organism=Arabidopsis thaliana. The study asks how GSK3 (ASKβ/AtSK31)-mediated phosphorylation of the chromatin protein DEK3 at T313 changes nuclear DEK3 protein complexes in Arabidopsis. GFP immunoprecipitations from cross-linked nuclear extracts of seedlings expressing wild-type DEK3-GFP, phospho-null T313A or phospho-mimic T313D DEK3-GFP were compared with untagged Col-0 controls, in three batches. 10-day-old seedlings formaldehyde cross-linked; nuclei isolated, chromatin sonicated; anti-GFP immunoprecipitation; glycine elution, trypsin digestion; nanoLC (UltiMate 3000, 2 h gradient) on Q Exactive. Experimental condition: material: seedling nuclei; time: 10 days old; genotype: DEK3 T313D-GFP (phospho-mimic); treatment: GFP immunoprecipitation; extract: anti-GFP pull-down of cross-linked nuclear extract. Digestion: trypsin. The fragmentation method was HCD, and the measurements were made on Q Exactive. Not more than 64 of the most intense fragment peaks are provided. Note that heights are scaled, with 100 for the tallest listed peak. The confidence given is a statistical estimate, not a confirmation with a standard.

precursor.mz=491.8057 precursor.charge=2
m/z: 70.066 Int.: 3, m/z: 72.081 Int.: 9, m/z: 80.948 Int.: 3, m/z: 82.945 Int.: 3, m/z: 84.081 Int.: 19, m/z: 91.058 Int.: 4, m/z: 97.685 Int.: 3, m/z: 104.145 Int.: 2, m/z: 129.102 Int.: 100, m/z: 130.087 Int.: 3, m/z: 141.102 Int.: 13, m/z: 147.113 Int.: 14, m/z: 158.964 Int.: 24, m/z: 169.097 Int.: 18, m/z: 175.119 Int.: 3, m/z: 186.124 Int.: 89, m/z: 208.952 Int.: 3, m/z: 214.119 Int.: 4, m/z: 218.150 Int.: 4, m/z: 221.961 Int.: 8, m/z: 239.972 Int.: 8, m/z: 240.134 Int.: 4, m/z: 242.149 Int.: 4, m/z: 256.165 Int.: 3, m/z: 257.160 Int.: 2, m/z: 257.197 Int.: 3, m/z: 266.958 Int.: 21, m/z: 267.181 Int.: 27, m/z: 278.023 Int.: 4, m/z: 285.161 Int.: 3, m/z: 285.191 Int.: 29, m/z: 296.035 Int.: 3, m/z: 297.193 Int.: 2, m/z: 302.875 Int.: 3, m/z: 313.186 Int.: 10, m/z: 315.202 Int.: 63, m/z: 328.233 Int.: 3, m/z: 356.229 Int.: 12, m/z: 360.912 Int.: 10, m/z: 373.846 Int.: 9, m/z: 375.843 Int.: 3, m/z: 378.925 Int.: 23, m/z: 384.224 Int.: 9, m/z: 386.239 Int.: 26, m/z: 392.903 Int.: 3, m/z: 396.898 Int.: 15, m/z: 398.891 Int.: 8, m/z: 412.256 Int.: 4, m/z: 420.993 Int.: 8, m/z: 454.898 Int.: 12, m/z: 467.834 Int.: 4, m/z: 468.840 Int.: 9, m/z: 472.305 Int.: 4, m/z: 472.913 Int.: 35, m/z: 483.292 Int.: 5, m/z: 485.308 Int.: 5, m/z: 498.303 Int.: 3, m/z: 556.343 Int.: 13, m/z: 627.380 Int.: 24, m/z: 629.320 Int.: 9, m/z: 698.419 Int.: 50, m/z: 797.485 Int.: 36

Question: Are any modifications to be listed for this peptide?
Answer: No modifications to list.

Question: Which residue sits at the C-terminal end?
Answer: Lysine (K).

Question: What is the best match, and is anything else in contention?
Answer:
1. GKVAAAVAPAK (99%)

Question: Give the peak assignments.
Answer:
y1+	147.113
y2+	218.150
y3+	315.202
y4+	386.239
y5+	485.308
y6+	556.343
y7+	627.380
y8+	698.419
y9+	797.485
b2+	186.124
b3+	285.191
b4+	356.229
b6+	498.303
y1-H2O+	129.102
y1-NH3+	130.087
y3-H2O+	297.193
b2-NH3+	169.097
b3-H2O+	267.181
a3+	257.197
a4+	328.233
precursor-NH3++	483.292
internal AAA	214.119
internal APA	240.134
internal VAA	242.149
internal VAAA	313.186
imm(P)	70.066
imm(V)	72.081
imm(K-NH3)	84.081

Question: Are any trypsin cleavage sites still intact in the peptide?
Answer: Missed after K2; count 1.

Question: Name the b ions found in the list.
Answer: b2, b3, b4 and b6.

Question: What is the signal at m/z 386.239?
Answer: m/z: 386.239 | Ion: y4+ | Description: the last 4 residues (APAK), charge 1+

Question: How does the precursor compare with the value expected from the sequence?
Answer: Calculated m/z: 491.8058; error: -0.3 ppm.